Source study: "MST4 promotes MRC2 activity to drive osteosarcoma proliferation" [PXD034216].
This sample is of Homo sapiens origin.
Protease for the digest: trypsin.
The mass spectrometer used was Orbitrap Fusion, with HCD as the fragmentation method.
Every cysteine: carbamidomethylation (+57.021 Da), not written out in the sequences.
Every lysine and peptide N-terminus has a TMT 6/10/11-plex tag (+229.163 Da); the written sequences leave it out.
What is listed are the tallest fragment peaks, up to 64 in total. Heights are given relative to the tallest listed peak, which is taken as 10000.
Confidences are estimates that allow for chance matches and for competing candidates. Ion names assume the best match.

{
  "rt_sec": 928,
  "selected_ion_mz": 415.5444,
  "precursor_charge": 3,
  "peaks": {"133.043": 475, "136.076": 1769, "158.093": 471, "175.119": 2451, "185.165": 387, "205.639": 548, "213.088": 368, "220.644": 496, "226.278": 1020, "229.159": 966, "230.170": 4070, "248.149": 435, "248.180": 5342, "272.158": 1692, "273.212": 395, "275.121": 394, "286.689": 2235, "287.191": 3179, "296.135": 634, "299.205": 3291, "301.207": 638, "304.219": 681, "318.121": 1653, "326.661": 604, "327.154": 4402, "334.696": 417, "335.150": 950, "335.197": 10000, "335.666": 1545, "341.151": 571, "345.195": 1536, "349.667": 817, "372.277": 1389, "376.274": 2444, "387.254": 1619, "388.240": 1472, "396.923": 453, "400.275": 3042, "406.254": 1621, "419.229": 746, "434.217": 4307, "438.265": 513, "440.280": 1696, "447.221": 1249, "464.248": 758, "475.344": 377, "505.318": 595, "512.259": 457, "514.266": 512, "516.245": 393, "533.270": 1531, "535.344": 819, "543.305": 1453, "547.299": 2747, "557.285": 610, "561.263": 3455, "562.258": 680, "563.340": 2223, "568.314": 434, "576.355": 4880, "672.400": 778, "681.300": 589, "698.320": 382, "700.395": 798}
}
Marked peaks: y1 = 175.119, y2 = 335.150, y3 = 434.217, y4 = 547.299, b1 = 287.191, b2 = 447.221, b3 = 561.263, b4 = 698.320, b4++ = 349.667, y1-NH3 = 158.093, y2-NH3 = 318.121, b4-NH3 = 681.300, b4-NH3++ = 341.151, a2 = 419.229, a3 = 533.270, imm. C(cam) = 133.043, intact tag = 230.170
Shortlist:
#1 GCNHLVCR (confidence 99%)
Mods: only the fixed ones; Formula: C47[13C]4H86N17[15N]O14S2; Monoisotopic mass: 1243.6117 Da; Explained intensity: 30%; Cleavages seen: 7 of 7; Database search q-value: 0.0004; Protein match: Synaptotagmin-like protein 4 (SYTL4, Q96C24); Position in protein: 82-89; Neutral mass: 1243.611 Da; Order taken from the database: none